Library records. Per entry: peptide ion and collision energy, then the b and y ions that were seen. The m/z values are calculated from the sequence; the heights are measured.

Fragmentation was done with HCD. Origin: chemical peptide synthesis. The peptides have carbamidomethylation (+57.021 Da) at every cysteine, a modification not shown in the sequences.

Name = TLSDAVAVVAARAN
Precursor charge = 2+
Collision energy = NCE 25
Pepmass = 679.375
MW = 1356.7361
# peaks
133.061:40 = y1,204.098:70 = y2,215.139:340 = b2,302.171:80 = b3,360.199:160 = y3
417.198:100 = b4,431.236:280 = y4,488.235:250 = b5,502.273:509 = y5,572.309:10 = y12(2+)
577.830:60 = b12(2+),587.304:230 = b6,601.342:749 = y6,613.349:40 = b13(2+),658.341:190 = b7
700.410:509 = y7,757.409:130 = b8,771.447:999 = y8,856.477:50 = b9,870.516:310 = y9
927.515:20 = b10,941.553:80 = y10,1056.580:70 = y11,1143.612:280 = y12,1154.653:40 = b12
1225.690:10 = b13

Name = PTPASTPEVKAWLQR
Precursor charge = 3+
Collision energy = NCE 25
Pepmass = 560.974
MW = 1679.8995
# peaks
199.108:170 = b2,450.774:30 = y7(2+),563.822:30 = y9(2+),602.341:10 = y4,614.346:20 = y10(2+)
657.862:50 = y11(2+),673.378:20 = y5,693.380:50 = y12(2+),741.907:999 = y13(2+),792.431:60 = y14(2+)
1126.637:30 = y9

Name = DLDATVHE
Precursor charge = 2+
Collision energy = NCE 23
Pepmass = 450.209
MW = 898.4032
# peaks
148.060:20 = y1,229.118:380 = b2,285.119:180 = y2,344.145:150 = b3,384.188:60 = y3
392.695:30 = y7(2+),415.182:30 = b4,485.235:140 = y4,556.273:240 = y5,671.299:999 = y6

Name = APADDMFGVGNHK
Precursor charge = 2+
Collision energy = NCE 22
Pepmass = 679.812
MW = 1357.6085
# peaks
147.113:60 = y1,169.097:110 = b2,240.134:80 = b3,355.161:210 = b4,455.236:300 = y4
470.188:310 = b5,595.767:370 = y11(2+),601.229:190 = b6,606.759:60 = b12(2+),611.326:390 = y6
644.293:999 = y12(2+),748.297:210 = b7,758.394:400 = y7,889.435:300 = y8,904.387:210 = b9
1004.462:230 = y9,1119.489:210 = y10,1190.526:290 = y11,1212.510:70 = b12

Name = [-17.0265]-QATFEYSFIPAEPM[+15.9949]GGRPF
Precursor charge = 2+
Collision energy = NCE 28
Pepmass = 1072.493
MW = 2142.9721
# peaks
263.139:30 = y2,284.124:10 = b3,431.193:190 = b4,533.283:10 = y5,537.755:10 = y10(2+)
560.235:549 = b5,723.298:220 = b6,777.371:200 = y7,810.330:80 = b7,906.414:40 = y8
977.451:10 = y9,1070.483:10 = b9,1074.504:999 = y10,1187.588:100 = y11,1334.656:40 = y12
1421.688:50 = y13,1584.752:20 = y14

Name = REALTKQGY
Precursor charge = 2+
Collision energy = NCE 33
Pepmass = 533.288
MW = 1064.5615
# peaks
182.081:210 = y1,239.103:120 = y2,286.151:20 = b2,350.211:10 = b6(2+),357.188:40 = b3
367.161:100 = y3,414.240:490 = b7(2+),442.751:270 = b8(2+),470.272:200 = b4,495.256:40 = y4
571.320:450 = b5,596.304:30 = y5,699.415:999 = b6,827.473:80 = b7,884.495:10 = b8